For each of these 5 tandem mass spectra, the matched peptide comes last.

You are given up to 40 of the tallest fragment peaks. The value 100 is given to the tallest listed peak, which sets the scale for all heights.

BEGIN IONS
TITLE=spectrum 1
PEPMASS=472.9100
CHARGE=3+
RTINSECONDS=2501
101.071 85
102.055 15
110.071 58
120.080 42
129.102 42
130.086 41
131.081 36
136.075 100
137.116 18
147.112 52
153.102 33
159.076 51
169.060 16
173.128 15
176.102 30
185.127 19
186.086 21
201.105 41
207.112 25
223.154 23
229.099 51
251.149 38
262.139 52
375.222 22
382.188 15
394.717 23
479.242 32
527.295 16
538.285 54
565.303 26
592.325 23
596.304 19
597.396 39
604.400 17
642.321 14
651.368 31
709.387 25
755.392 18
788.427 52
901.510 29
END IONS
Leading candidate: TGQ(deam)PMIHIYLDK [confident]
Fragment matches: 136.075: immonium Y; 110.071: immonium H; 538.285: y4; 147.112: y1; 262.139: y2; 788.427: y6; 229.099: int PM; 159.076: b2; 129.102: y1-18; 201.105: int PM-28; 130.086: y1-17; 251.149: int IH; 131.081: a2; 479.242: int PMIH; 651.368: y5; 901.510: y7; 565.303: y9^2; 394.717: y6^2; 592.325: int PMIHI; 223.154: int IH-28; 375.222: y3; 755.392: int PMIHIY; 527.295: int IHIY; 382.188: int MIH

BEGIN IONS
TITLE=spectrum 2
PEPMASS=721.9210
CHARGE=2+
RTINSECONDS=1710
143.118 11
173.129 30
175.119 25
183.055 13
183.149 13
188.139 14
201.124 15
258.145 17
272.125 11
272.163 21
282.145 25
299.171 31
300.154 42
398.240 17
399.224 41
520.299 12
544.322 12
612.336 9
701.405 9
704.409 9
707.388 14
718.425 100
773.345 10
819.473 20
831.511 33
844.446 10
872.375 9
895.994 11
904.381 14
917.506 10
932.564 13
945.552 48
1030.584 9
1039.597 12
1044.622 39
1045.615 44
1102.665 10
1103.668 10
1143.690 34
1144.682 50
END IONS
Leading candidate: (carb)-KQVVNIPSFIVR [fairly confident]
Fragment matches: 718.425: y6; 945.552: y8; 1044.622: y9; 1143.690: y10; 831.511: y7; 175.119: y1; 701.405: y6-17

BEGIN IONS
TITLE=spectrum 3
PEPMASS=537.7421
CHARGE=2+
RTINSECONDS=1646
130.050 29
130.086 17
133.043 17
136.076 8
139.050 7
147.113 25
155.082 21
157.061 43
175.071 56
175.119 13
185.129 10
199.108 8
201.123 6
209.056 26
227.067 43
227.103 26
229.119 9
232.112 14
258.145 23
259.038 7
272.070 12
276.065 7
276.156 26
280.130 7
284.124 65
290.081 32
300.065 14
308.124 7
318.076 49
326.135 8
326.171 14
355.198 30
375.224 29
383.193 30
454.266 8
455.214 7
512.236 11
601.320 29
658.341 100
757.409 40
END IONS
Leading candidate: (ac)-DC(cam)VGPEVEK [confident]
Fragment matches: 658.341: y6; 284.124: int GPE; 318.076: b2; 757.409: y7; 290.081: a2; 383.193: int VGPE; 130.050: a1; 601.320: y5; 375.224: y3; 227.103: int PE; 276.156: y2; 147.113: y1; 258.145: y2-18; 155.082: int GP; 130.086: y1-17; 133.043: immonium C(cam); 300.065: b2-18; 326.171: int PEV; 229.119: int EV; 199.108: int PE-28; 455.214: int PEVE; 201.123: int EV-28

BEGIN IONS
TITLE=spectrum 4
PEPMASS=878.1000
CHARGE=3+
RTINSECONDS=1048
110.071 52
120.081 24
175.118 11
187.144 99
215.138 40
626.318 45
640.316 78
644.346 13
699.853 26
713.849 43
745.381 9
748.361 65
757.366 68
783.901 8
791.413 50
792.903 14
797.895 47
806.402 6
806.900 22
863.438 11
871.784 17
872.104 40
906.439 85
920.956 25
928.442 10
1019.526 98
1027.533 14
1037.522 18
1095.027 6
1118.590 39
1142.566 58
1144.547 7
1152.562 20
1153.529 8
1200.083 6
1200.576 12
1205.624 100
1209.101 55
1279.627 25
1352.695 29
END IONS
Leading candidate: TILDDLRAEDHFSVIDFNQNIR with an M+1 precursor [fairly confident]
Fragment matches: 1205.624: y10; 187.144: a2; 1019.526: y8; 906.439: y7; 640.316: b11^2; 757.366: b13^2; 748.361: b13-18^2; 1142.566: b10; 1209.101: y20^2; 110.071: immonium H; 791.413: y6; 797.895: b14-18^2; 713.849: b12^2; 872.104: p-17^3; 215.138: b2; 1118.590: y9; 1352.695: y11; 920.956: b16^2; 1279.627: b11; 120.081: immonium F; 806.900: b14^2; 1152.562: y19^2; 1037.522: y17^2; 1027.533: b9; 644.346: y5; 1200.576: y20-17^2; 175.118: y1; 863.438: b15^2; 745.381: y12^2; 1200.083: y20-18^2; 1095.027: y18^2; 806.402: y20^3

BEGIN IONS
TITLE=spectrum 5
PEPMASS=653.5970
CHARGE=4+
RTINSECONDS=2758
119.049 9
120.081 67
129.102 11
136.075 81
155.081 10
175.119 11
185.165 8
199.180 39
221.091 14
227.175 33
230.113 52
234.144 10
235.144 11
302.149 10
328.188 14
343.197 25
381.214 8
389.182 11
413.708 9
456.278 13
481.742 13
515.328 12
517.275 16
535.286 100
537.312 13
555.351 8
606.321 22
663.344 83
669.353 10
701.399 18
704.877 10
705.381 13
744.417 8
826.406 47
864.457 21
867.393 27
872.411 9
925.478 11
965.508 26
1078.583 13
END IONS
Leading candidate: TQILVGVNKDEGTAFLVYGAPGFSK [fairly confident]
Fragment matches: 535.286: y5; 663.344: y7; 136.075: immonium Y; 120.081: immonium F; 230.113: b2; 826.406: y8; 199.180: int IL-28; 227.175: int IL; 343.197: b3; 606.321: y6; 517.275: y5-18; 221.091: int YG; 456.278: b4; 705.381: b14-18^2 M+1; 925.478: y9; 129.102: y1-18; 389.182: int YGAP; 704.877: b14-18^2; 234.144: y2; 302.149: int PGF; 669.353: b13-18^2; 155.081: int PG; 413.708: y8^2; 555.351: b5; 381.214: y3

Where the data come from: The sample is from Homo sapiens. The protease used was trypsin. Fragmentation used: HCD.